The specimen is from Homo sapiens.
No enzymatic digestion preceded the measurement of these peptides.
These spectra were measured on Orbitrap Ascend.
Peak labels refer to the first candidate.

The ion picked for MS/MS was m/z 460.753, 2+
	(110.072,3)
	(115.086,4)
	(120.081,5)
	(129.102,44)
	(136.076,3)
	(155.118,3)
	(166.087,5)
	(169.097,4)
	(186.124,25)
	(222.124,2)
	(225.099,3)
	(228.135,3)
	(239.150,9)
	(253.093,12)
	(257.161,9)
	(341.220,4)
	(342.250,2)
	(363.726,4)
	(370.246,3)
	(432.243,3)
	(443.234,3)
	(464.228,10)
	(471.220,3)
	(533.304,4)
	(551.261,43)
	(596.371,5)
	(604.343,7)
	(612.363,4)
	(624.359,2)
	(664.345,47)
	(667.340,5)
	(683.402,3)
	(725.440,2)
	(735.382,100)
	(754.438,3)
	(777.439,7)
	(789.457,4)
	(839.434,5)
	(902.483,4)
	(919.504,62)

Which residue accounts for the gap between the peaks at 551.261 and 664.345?
Spacing 113.084 -> leucine or isoleucine (L/I), residue mass 113.084.

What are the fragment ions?
464.228 (y(4)) | 551.261 (y(5) +S) | 664.345 (y(6) +L) | 735.382 (y(7) +A) | 432.243 (y(8)^2 +K) | 186.124 (b(2) +GK) | 257.161 (b(3) +A) | 370.246 (b(4) +L) | 169.097 (b(2)-17) | 239.150 (b(3)-18) | 342.250 (a(4))

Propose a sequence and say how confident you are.
  GKALSSARM | secure, 99%

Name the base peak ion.
m/z 735.382 is due to y(7), that is, the last 7 residues (ALSSARM), charge 1+.

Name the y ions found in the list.
y4, y5, y6, y7 and y8.

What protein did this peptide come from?
Serine/threonine-protein kinase SIK3 (SIK3, Q9Y2K2), residues 1239 to 1247.